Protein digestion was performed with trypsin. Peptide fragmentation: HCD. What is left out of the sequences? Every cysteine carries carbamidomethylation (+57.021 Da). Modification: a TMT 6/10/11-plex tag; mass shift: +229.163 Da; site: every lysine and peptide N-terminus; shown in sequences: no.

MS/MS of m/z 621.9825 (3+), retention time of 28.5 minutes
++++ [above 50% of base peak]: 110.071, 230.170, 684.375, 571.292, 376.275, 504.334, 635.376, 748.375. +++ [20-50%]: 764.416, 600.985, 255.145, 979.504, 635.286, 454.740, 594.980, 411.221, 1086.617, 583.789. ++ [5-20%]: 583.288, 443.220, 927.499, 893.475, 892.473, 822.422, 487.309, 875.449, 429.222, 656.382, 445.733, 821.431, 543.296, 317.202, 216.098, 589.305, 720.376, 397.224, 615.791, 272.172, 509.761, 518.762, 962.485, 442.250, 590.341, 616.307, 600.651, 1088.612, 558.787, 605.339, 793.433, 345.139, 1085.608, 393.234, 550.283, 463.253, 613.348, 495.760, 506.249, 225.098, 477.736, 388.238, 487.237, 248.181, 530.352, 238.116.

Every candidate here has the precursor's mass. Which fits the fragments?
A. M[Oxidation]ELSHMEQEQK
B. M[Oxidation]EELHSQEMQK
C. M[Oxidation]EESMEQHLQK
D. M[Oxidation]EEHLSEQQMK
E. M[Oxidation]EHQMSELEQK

Answer B: M[Oxidation]EELHSQEMQK.

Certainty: 99%
Identified fragments:
ion	m/z
imm H	110.071
cleaved tag	230.170
internal SQE	345.139
y1	376.275
b2-CH4SO	442.250
b5^2	443.220
b6-H2O^2	477.736
y2-NH3	487.309
y2	504.334
b2	506.249
y7^2	558.787
b3-CH4SO	571.292
p-CH4SO^3	600.651
p-NH3^3	616.307
b3	635.286
y3	635.376
b4-CH4SO	684.375
a4	720.376
b4	748.375
y4	764.416
b5-CH4SO	821.431
y5-NH3	875.449
y5	892.473
y5 13C	893.475
y6-NH3	962.485
y6	979.504